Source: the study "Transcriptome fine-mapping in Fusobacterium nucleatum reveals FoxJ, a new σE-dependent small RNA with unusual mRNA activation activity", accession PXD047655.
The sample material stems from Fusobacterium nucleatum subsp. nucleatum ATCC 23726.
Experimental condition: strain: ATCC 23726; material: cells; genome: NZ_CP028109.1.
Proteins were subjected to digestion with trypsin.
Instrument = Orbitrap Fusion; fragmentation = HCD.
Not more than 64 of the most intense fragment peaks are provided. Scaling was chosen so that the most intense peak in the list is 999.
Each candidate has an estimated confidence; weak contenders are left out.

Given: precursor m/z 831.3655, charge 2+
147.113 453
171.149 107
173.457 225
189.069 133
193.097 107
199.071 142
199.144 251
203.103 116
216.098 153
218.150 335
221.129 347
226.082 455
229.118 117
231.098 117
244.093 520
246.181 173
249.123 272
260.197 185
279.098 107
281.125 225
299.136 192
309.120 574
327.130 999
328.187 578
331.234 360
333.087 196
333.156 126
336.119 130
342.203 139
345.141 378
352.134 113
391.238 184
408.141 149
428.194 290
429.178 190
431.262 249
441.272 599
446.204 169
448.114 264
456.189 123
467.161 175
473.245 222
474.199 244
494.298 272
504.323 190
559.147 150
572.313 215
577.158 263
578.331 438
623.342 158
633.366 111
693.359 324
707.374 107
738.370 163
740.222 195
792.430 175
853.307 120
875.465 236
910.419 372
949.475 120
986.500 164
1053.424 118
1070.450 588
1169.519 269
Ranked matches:
#1 MGYDQQM[Oxidation]VDFGQVK | high
Elemental formula: C71H108N18O24S2 | Explained intensity: 15% | Protein's organism: Fusobacterium nucleatum | Neutral mass: 1660.716 Da
Marked peaks: 147.113 -> y1, 246.181 -> y2, 431.262 -> y4, 578.331 -> y5, 693.359 -> y6, 792.430 -> y7, 189.069 -> b2, 352.134 -> b3, 467.161 -> b4, 875.465 -> y8-CH4SO
Apparently also in the isolation window: ENTFVC[Carbamidomethyl]GDDEYLAK (2+), giving 218.150 -> y2, 244.093 -> b2, 331.234 -> y3, 345.141 -> b3, 494.298 -> y4, 623.342 -> y5, 738.370 -> y6, 910.419 -> y8, 1070.450 -> y9, 1169.519 -> y10